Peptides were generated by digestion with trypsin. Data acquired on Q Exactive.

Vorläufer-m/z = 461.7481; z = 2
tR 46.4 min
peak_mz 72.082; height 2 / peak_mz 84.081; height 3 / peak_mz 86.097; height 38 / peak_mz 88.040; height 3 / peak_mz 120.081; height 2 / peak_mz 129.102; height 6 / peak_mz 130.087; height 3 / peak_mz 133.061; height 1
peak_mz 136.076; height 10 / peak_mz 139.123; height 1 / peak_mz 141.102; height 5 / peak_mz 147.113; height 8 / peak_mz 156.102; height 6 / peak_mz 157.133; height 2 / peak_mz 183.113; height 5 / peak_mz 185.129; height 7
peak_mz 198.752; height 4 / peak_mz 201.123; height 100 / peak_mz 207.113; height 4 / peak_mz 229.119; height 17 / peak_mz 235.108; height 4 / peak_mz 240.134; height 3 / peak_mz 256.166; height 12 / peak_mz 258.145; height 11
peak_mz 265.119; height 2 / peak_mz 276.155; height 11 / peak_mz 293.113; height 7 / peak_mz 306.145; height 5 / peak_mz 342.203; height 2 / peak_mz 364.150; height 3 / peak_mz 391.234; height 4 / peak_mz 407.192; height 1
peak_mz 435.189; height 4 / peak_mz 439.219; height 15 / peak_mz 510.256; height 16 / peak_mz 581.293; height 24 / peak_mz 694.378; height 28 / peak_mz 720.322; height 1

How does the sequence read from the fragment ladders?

The precursor m/z of 461.7481 at charge 2+ translates to a neutral mass of 921.482 Da.

Reading from the C-terminal end, the y series starts at water plus a proton (19.018):
y1 147.113: +128.095 = K
y2 276.155: +129.042 = E
y3 439.219: +163.064 = Y
y4 510.256: +71.037 = A
y5 581.293: +71.037 = A
y6 694.378: +113.085 = L/I
From the end of the y ladder to the whole peptide (MH+): 228.11 = a mass that would fit D + L/I, or E + V, or M + P

b fragments, read from the N-terminus, starting with one proton (1.007):
b2 229.119: +228.112 = a mass that would fit D + L/I, or E + V, or M + P
b3 342.203: +113.084 = L/I

That gives (228.112 Da)LAAYEK; these steps do not settle the rest. L stands for leucine or isoleucine, which have the same mass.

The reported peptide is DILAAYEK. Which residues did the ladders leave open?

DI weighs 228.111, for the gap of 228.112.
Calculated mass 921.481 Da; observed 921.482 Da.

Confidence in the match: confident, 99%
Explained peaks:
| m/z | ion |
|---|---|
| 147.113 | y1 |
| 276.155 | y2 |
| 439.219 | y3 |
| 510.256 | y4 |
| 581.293 | y5 |
| 694.378 | y6 |
| 229.119 | b2 |
| 342.203 | b3 |
| 129.102 | y1-H2O |
| 130.087 | y1-NH3 |
| 258.145 | y2-H2O |
| 88.040 | a1 |
| 201.123 | a2 |
| 157.133 | LA-CO internal |
| 185.129 | LA internal |
| 207.113 | AY-CO internal |
| 235.108 | AY internal |
| 256.166 | LAA internal |
| 265.119 | YE-CO internal |
| 293.113 | YE internal |
| 306.145 | AAY internal |
| 364.150 | AYE internal |
| 435.189 | AAYE internal |
| 84.081 | imm K-NH3 |
| 86.097 | imm L/I |
| 136.076 | imm Y |